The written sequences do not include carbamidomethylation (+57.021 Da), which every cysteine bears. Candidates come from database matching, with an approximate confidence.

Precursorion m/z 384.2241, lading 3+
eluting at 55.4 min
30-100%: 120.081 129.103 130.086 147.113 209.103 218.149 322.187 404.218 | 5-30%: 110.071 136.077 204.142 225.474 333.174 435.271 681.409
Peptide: AHLLQALADAK
ID confidence: secure, 99%
Modified residues: none
Chemical formula: C51H87N15O15
Monoisotopic mass: 1149.6506 Da
Precursor mass error: -0.1 ppm
Share of listed intensity explained: 75%
Bonds covered: 6 of 10
Stretches of unproven order: A1-H2, Q5-A8
Peak assignments:
- 110.071: imm(H)
- 129.103: y1-H2O
- 130.086: y1-NH3
- 147.113: y1
- 209.103: b2
- 218.149: y2
- 322.187: b3
- 333.174: y3
- 435.271: b4

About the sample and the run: Organism: Solanum lycopersicum. Experimental condition: strain: Micro-Tom; material: stamens from 10 mm floral buds. Peptides were generated by digestion with trypsin. Which instrument? Q Exactive.